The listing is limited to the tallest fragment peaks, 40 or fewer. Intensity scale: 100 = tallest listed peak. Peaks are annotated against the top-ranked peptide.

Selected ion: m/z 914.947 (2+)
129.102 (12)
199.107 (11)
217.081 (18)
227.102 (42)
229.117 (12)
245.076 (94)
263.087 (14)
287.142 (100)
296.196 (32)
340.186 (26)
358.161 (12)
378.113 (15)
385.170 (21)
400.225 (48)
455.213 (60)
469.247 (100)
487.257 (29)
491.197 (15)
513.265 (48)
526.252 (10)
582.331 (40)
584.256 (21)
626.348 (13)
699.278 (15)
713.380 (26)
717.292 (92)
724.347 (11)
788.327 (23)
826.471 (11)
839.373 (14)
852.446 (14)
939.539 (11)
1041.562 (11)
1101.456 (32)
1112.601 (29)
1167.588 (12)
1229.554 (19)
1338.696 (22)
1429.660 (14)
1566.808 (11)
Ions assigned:
y(2) +ED	263.087
y(3) +D	378.113
y(4) +L	491.197
y(6) +PE	717.292
y(7) +A	788.327
y(10) +PSE	1101.456
y(11) +K	1229.554
y(13) +SL	1429.660
b(2) +(ac)-ML	287.142
b(3) +L	400.225
b(4) +S	487.257
b(9)	1041.562
b(10) +A	1112.601
b(12) +PE	1338.696
b(14) +LD	1566.808
y(2)-H2O	245.076
y(6)-H2O	699.278
b(4)-H2O	469.247
b(5)-H2O	582.331
internal-PE-CO	199.107
internal-SE	217.081
internal-PE	227.102
internal-LD	229.117
internal-PEL	340.186
internal-ELD	358.161
internal-PSEA	385.170
internal-PELD	455.213
internal-PELDE	584.256
First choice: (ac)-MLLSLKPSEAPELDED (99%)
Modifications: acetylation on the N-terminus
Elemental formula: C79H129N17O30S
Bonds covered: 10 of 15
Taxon: Homo sapiens
Precursor neutral mass: 1827.879 Da
Stretches of unproven order: M1-L2, P7-E9, P11-E12, E15-D16

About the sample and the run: The sample was taken from Homo sapiens. The experiment used HCD for fragmentation.